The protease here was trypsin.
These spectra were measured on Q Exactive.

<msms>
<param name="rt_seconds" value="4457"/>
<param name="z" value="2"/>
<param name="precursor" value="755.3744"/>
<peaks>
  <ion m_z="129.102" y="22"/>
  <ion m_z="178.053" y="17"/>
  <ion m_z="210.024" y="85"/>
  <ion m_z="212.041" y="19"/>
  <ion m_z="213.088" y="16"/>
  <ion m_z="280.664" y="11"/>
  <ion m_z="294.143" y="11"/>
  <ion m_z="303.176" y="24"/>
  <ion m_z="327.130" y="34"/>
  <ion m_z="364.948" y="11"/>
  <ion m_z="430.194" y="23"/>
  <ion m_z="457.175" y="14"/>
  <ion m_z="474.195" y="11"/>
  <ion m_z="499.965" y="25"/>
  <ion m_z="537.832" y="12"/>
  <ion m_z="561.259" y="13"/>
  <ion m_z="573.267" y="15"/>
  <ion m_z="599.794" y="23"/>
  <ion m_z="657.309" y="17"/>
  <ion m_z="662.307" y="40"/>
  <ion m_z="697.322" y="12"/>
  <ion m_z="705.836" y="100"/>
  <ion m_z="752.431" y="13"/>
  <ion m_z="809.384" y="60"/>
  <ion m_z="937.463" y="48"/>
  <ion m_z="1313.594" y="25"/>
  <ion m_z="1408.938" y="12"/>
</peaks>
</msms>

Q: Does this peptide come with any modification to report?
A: No, none to report.

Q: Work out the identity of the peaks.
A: 705.836 (y_11 2+); 809.384 (y_6); 937.463 (y_7); 662.307 (y_5); 327.130 (PDN internal); 1313.594 (y_10); 303.176 (y_2); 599.794 (y_9 2+); 657.309 (y_10 2+); 213.088 (PD internal); 573.267 (b_5); 561.259 (y_4); 697.322 (y_11-NH3 2+); 474.195 (PDNF internal); 294.143 (b_3-H2O)

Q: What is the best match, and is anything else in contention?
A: VPDNFKFTEEQR, 0.99

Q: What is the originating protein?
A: Uncharacterized protein (C3747_113g97, A0A2V2WEB9, Trypanosoma cruzi), residues 34 to 45; the same sequence is also encoded elsewhere (other genes: 2).